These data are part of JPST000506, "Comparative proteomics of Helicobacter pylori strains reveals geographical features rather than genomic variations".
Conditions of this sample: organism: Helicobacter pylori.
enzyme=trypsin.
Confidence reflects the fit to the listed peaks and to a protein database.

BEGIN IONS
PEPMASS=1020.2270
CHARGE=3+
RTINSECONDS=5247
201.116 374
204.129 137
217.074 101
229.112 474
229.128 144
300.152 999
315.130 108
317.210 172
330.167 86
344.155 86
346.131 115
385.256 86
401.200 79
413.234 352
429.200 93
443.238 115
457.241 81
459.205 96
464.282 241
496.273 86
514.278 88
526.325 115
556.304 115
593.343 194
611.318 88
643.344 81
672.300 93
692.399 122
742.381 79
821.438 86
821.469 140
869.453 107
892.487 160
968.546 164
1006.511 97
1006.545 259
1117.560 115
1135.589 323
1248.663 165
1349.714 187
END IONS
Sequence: DIAILTGGQVISEELGLTLENAEVEFLGK (confident, 99%)
Modified residues: none
Chemical formula: C136H224N32O47
Theoretical neutral mass: 3057.6122 Da
Precursor mass error: +15.4 ppm
Explained intensity: 74%
Cleavages seen: 17 of 28
Neutral mass: 3057.659 Da
Labelled peaks:
201.116 a2
204.129 y2
229.112 b2
300.152 b3
315.130 int. ENA
317.210 y3
330.167 int. ISE
344.155 int. TGGQ
413.234 b4
429.200 int. EELG
459.205 int. ISEE
464.282 y4
526.325 b5
593.343 y5
692.399 y6
821.438 y7
869.453 b9
892.487 y8
968.546 b10
1006.511 y9
1117.560 y10-H2O
1135.589 y10
1248.663 y11
1349.714 y12